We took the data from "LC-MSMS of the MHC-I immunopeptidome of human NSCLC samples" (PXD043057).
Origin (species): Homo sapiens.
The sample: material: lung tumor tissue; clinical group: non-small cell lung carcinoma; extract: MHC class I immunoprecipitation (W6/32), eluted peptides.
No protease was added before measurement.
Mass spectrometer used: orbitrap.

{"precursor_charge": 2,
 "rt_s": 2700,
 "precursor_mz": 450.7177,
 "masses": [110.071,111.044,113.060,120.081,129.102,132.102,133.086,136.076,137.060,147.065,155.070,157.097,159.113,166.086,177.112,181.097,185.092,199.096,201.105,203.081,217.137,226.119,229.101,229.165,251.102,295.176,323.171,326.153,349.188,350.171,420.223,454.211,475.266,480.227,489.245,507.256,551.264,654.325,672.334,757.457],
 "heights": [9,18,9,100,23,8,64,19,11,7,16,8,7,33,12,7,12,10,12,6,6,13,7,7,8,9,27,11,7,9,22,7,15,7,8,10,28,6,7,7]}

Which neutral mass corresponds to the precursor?
A neutral mass of 899.421 Da follows from (m/z − 1.00728) × 2.

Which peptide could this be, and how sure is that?
MPPPGAPSF
Assignment confidence: high, 99%

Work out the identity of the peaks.
120.081 Imm-F; 166.086 y1; 201.105 a2; 226.119 int(PGA); 229.101 b2; 323.171 int(PPGA); 326.153 b3; 349.188 int(PPPG); 350.171 y3; 420.223 int(PPPGA); 480.227 b5; 507.256 int(PPGAPS); 551.264 b6; 654.325 y7-H2O; 672.334 y7

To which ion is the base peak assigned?
It is Imm-F at m/z 120.081: the immonium ion of phenylalanine.